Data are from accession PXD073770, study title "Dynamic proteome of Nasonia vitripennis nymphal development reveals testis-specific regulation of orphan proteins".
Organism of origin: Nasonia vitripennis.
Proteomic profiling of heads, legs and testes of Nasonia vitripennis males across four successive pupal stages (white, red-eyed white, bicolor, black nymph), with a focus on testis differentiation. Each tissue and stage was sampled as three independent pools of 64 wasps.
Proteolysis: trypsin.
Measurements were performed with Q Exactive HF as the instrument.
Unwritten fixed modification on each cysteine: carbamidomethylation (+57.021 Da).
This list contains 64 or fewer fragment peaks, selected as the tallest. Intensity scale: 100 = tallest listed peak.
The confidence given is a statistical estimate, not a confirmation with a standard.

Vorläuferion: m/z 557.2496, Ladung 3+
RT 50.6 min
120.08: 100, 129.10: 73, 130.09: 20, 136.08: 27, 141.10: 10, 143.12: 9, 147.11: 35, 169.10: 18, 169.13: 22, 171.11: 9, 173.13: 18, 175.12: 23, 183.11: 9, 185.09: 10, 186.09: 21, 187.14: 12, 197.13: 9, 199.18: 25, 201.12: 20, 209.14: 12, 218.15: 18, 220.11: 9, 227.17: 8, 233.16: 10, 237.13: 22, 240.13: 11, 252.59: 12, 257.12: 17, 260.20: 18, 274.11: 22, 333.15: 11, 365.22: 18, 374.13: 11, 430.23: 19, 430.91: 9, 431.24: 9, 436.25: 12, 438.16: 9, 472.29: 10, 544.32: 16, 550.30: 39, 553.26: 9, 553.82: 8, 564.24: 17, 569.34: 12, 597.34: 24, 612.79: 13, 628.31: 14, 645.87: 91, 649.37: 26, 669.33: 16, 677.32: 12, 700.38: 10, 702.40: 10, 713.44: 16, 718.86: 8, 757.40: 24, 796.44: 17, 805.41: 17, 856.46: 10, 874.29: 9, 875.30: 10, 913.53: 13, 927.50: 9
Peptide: VHVNQDQFVNAFAK with an iron(III) ion in place of three protons (+52.911 Da) (unlocalised)
Confidence: fairly confident
Source protein: Uncharacterized protein (A0A7M7G0T6); Organism: Nasonia vitripennis; Observed mass: 1668.727 Da
Fragment matches: [(120.08, "immonium F"), (129.10, "y1-H2O"), (130.09, "y1-NH3"), (147.11, "y1"), (183.11, "y3²⁺"), (201.12, "y2-NH3"), (209.14, "a2"), (218.15, "y2"), (237.13, "b2"), (333.15, "internal-NAF"), (365.22, "y3"), (436.25, "y4"), (550.30, "y5"), (649.37, "y6"), (796.44, "y7"), (874.29, "b7"), (875.30, "b7 isotope")]